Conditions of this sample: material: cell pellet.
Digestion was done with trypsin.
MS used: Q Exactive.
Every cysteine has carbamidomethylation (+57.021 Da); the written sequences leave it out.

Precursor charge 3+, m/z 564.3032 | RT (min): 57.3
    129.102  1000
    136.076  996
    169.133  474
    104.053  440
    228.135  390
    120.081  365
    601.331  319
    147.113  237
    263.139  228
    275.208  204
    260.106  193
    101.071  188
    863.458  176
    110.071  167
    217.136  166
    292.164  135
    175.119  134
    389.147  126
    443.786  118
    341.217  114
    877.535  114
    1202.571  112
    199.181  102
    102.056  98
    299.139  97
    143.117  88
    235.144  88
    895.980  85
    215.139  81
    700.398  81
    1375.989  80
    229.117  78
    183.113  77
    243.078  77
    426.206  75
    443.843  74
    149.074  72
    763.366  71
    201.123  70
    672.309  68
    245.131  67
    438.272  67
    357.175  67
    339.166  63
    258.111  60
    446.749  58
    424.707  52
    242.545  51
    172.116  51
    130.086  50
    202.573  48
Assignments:
mz,ion
147.113,y(1) +K
275.208,y(2) +K
438.272,y(3) +Y
601.331,y(4) +Y
700.398,y(5) +V
863.458,y(6) +Y
228.135,b(3) +GGL
341.217,b(4) +L
129.102,y(1)-H2O
130.086,y(1)-NH3
339.166,int QEV-H2O
357.175,int QEV
389.147,int MQE
101.071,immonium Q
102.056,immonium E
104.053,immonium M
136.076,immonium Y
First choice: GGLLMQEVYVYYKK
Conf.: confident
Molecular formula: C80H123N17O21S; Explained intensity: 54%; Protein match: Transcription elongation factor GreA (greA, A0A0B7GV08); Residues: 222-235; Precursor neutral mass: 1689.888 Da